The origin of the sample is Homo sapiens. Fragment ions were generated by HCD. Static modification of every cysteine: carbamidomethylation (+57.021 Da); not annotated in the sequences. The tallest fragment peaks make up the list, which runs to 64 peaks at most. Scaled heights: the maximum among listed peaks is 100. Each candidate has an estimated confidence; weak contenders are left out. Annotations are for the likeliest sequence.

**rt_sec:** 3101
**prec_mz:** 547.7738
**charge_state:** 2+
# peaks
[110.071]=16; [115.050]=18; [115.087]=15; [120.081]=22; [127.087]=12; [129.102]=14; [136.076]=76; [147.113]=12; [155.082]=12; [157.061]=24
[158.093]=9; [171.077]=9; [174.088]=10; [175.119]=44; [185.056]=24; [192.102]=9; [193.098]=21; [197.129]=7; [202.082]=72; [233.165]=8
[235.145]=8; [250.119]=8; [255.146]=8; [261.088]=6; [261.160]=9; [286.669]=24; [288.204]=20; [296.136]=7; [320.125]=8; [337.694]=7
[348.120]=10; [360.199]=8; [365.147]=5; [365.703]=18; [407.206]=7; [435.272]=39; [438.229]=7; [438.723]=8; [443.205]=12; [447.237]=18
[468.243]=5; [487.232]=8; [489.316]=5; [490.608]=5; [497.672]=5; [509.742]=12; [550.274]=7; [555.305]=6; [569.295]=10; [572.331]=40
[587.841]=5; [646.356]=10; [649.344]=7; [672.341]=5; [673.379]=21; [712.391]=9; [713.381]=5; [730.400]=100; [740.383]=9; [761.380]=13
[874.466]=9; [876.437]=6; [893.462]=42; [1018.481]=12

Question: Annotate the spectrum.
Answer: 175.12 [y1] | 288.20 [y2] | 435.27 [y3] | 572.33 [y4] | 286.67 [y4++] | 673.38 [y5] | 730.40 [y6] | 365.70 [y6++] | 893.46 [y7] | 447.24 [y7++] | 202.08 [b2] | 365.15 [b3] | 158.09 [y1-NH3] | 555.31 [y4-NH3] | 712.39 [y6-H2O] | 876.44 [y7-NH3] | 438.23 [y7-H2O++] | 438.72 [y7-NH3++] | 185.06 [b2-NH3] | 348.12 [b3-NH3] | 174.09 [a2] | 233.17 [internal-FI-CO] | 261.16 [internal-FI] | 296.14 [internal-GTH] | 443.21 [internal-GTHF] | 110.07 [imm H] | 120.08 [imm F] | 136.08 [imm Y]

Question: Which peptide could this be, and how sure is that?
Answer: SNYGTHFIR (secure)